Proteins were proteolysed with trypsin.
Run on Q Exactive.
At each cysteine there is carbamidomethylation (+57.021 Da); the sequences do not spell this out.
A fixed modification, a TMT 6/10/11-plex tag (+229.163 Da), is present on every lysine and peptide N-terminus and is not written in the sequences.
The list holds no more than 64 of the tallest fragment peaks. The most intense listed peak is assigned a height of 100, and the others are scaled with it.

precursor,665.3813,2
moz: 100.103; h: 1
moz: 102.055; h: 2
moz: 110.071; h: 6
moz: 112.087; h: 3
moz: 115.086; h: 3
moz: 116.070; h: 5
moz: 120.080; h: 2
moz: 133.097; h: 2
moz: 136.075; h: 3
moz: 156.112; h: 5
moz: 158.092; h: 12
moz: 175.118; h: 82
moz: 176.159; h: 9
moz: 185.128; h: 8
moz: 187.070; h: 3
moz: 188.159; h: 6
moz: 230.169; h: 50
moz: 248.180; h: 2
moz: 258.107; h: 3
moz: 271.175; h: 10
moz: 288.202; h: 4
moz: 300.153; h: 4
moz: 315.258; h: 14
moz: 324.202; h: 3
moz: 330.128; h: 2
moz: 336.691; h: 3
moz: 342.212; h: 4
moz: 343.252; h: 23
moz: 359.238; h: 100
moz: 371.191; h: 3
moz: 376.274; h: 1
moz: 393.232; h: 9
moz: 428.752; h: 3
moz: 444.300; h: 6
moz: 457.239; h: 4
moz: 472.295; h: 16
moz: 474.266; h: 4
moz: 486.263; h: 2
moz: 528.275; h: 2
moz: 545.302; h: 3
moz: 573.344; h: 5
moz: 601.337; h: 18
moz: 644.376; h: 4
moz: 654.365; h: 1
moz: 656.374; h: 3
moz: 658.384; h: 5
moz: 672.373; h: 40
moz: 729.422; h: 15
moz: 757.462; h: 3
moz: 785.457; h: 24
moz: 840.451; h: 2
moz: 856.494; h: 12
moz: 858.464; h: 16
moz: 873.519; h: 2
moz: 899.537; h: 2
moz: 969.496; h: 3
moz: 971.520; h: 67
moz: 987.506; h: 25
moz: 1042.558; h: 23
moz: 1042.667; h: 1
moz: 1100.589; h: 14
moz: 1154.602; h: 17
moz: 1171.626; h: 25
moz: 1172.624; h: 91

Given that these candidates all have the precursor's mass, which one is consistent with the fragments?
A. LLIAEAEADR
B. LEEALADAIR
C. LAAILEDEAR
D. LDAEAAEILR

Select B (LEEALADAIR). Matched b and y ions by option: 3 for A, 17 for B, 3 for C and 5 for D.

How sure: near certain
Annotation: 102.055 [imm(E)], 112.087 [imm(R-NH3)], 158.092 [y1-NH3], 175.118 [y1], 185.128 [AL internal], 187.070 [AD internal], 230.169 [whole tag], 258.107 [ADA internal], 271.175 [y2-NH3], 288.202 [y2], 300.153 [LAD internal], 315.258 [a1], 330.128 [EEA internal], 342.212 [y3-NH3], 343.252 [b1], 359.238 [y3], 371.191 [ALAD internal], 444.300 [a2], 457.239 [y4-NH3], 472.295 [b2], 474.266 [y4], 528.275 [y5-NH3], 545.302 [y5], 573.344 [a3], 601.337 [b3], 644.376 [a4], 654.365 [b4-H2O], 656.374 [precursor-H2O²⁺], 658.384 [y6], 672.373 [b4], 729.422 [y7], 757.462 [a5], 785.457 [b5], 840.451 [y8-H2O], 856.494 [b6], 858.464 [y8], 969.496 [y9-H2O], 971.520 [b7], 987.506 [y9], 1042.558 [b8]